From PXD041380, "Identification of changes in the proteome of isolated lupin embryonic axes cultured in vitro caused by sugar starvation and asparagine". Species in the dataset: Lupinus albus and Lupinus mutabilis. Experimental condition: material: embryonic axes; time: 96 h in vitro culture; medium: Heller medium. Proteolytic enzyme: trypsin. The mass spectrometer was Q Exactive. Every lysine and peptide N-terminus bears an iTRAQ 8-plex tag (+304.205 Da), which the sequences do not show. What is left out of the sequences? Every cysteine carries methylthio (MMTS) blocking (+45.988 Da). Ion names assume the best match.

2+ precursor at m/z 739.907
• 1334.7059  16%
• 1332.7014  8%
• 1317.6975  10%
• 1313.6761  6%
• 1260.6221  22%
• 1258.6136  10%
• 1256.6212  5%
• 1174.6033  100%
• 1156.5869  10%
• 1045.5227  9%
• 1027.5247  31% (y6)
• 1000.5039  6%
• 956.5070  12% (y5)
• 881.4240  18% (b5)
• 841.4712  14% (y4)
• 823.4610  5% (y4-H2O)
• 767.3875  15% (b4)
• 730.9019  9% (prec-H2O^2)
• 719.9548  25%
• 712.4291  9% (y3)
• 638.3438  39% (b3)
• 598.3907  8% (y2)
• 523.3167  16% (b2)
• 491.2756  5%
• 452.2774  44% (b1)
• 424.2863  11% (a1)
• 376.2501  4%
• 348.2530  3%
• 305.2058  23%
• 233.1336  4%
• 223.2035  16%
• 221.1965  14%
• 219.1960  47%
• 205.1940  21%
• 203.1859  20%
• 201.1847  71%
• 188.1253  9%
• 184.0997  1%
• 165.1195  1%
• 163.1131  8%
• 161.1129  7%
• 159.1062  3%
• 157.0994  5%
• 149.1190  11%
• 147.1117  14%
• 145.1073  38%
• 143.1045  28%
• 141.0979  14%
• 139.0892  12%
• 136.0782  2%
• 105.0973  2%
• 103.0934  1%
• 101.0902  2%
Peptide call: FADENFK 99%
Modifications: only the fixed ones; Molecular formula: C54[13C]14H103N15[15N]2O19; Matched intensity: 27%